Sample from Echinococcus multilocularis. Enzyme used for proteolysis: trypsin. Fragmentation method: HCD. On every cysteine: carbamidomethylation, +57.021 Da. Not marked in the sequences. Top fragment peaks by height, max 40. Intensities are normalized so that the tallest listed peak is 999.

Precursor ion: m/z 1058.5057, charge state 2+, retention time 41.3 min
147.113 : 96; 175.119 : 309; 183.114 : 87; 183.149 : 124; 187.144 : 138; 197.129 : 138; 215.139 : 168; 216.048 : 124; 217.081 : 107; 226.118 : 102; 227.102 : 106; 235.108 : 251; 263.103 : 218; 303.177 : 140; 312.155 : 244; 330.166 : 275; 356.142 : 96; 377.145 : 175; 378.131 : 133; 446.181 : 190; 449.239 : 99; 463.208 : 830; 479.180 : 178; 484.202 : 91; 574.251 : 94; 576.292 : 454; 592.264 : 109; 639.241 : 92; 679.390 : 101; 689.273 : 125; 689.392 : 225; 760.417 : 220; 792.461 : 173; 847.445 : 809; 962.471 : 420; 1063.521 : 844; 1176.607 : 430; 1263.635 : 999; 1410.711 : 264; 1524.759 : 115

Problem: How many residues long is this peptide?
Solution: The peptide has 18 residues.

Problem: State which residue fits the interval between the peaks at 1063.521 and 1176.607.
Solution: The step is 113.086; leucine or isoleucine (L/I) has residue mass 113.084 and matches it.

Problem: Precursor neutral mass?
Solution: Evaluating 2 × (m/z − 1.00728) gives 2114.997 Da.

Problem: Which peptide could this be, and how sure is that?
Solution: LTDFDNFSLTDSALICQR (0.99)

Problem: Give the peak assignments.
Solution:
m/z 175.119: y1
m/z 187.144: a2
m/z 197.129: b2-H2O
m/z 215.139: b2
m/z 217.081: int. TD
m/z 235.108: int. FS
m/z 263.103: int. DF
m/z 303.177: y2
m/z 312.155: b3-H2O
m/z 330.166: b3
m/z 377.145: int. FDN
m/z 378.131: int. DFD
m/z 446.181: y3-NH3
m/z 449.239: int. FSLT
m/z 463.208: y3
m/z 479.180: int. TDFD
m/z 574.251: b5-H2O
m/z 576.292: y4
m/z 592.264: b5
m/z 689.273: b6-NH3
m/z 760.417: y6
m/z 847.445: y7
m/z 962.471: y8
m/z 1063.521: y9
m/z 1176.607: y10
m/z 1263.635: y11
m/z 1410.711: y12
m/z 1524.759: y13

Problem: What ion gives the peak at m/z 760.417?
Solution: m/z 760.417 is labelled y6, which refers to the last 6 residues (ALICQR), charge 1+.

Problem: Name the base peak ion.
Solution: The peak at m/z 1263.635 is y11: the last 11 residues (SLTDSALICQR), charge 1+.